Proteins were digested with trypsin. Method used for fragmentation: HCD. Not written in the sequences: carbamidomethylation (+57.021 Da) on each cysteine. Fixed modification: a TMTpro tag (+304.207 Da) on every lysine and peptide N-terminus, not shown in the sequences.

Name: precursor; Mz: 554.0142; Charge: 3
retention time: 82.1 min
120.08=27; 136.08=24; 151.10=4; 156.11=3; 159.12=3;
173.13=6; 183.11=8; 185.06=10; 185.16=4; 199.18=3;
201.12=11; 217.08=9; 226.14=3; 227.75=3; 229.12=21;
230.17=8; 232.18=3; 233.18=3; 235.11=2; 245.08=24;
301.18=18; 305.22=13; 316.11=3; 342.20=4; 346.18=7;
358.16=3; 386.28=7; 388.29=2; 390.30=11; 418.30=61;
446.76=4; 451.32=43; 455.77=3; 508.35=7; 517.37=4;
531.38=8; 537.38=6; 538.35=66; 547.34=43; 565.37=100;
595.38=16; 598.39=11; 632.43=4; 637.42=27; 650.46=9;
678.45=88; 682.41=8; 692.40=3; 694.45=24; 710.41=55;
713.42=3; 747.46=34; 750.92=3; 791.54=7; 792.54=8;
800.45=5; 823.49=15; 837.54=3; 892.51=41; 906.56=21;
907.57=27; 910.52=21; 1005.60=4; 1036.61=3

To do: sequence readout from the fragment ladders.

From precursor m/z 554.0142 and charge 3+, the neutral mass comes to 1659.021 Da.

The y ions, taken from the C-terminus, build up from water plus a proton (19.018):
y1 451.32: +432.30 = K(+304.21)
y2 538.35: +87.03 = S
y3 637.42: +99.07 = V
y5 837.54: +200.12 = a gap that may be L/I + S, or T + V (this step gives no order)
Whole peptide (MH+) minus the last y ion: 822.49 = an unread stretch

b fragments, read from the N-terminus, starting with one proton (1.007):
b1 418.30: +417.29 = L/I with the terminal +304.21
b2 547.34: +129.04 = E
b3 710.41: +163.07 = Y
b4 823.49: +113.08 = L/I
b5 910.52: +87.03 = S

b 910.52 plus y 637.42 differs from the neutral mass plus two protons by 113.10 = L/I

matched_peptide = LEYLSLVSK; calculated_mass = 1659.010 Da. The mass differences alone cannot distinguish L from I.

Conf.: 0.99
Labelled peaks: 538.35: y2, 418.30: b1, 710.41: b3, 547.34: b2, 451.32: y1, 892.51: b5-H2O, 637.42: y3, 136.08: imm(Y), 910.52: b5, 823.49: b4, 305.22: tag ion, 390.30: a1, 201.12: internal-LS, 183.11: internal-LS-H2O, 682.41: a3, 173.13: internal-LS-CO, 1005.60: b6-H2O, 837.54: y5, 692.40: b3-H2O